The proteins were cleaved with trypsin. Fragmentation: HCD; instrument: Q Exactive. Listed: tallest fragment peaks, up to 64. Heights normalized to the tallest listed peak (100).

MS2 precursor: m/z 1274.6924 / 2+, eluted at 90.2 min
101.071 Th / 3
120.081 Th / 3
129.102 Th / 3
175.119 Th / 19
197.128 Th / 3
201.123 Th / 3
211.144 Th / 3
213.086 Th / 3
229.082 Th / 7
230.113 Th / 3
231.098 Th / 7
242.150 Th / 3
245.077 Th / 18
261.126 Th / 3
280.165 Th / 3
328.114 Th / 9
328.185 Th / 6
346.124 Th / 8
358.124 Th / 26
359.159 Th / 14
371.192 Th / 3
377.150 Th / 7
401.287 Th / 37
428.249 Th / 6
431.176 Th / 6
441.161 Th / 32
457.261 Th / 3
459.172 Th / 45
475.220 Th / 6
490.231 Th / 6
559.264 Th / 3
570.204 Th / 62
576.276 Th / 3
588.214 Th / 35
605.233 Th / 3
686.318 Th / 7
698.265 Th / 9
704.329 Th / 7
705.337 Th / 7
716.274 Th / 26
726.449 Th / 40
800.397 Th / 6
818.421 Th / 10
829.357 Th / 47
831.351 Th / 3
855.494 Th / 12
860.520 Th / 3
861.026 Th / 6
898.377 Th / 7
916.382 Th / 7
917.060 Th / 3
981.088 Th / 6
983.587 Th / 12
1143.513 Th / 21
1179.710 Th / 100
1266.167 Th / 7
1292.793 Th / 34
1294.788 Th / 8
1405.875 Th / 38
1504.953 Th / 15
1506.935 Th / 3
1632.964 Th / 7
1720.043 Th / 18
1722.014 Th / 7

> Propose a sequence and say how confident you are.
(ac)-ADETEQLSQVILPVKEPLDLIR
Posterior probability: 0.99

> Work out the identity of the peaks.
175.12	y1+
401.29	y3+
726.45	y6+
855.49	y7+
983.59	y8+
1179.71	y10+
1292.79	y11+
1405.88	y12+
1504.95	y13+
1720.04	y15+
860.52	y15++
917.06	y16++
981.09	y17++
229.08	b2+
358.12	b3+
459.17	b4+
588.21	b5+
716.27	b6+
829.36	b7+
916.38	b8+
1143.51	b10+
441.16	b4-H2O+
570.20	b5-H2O+
698.27	b6-H2O+
898.38	b8-H2O+
431.18	a4+
197.13	PV internal
201.12	LS internal
211.14	LP internal
213.09	ET-H2O internal
231.10	ET internal
242.15	QL internal
245.08	DE internal
328.11	DET-H2O internal
346.12	DET internal
371.19	EQL internal
428.25	LSQV internal
101.07	immonium Q
861.03	y15++ isotope

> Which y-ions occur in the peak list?
y1, y3, y6, y7, y8, y10, y11, y12, y13, y15, y16 and y17.

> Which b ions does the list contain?
b2, b3, b4, b5, b6, b7, b8 and b10.

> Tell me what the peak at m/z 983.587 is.
The identity of the m/z 983.587 peak is y8+: the last 8 residues (KEPLDLIR), charge 1+.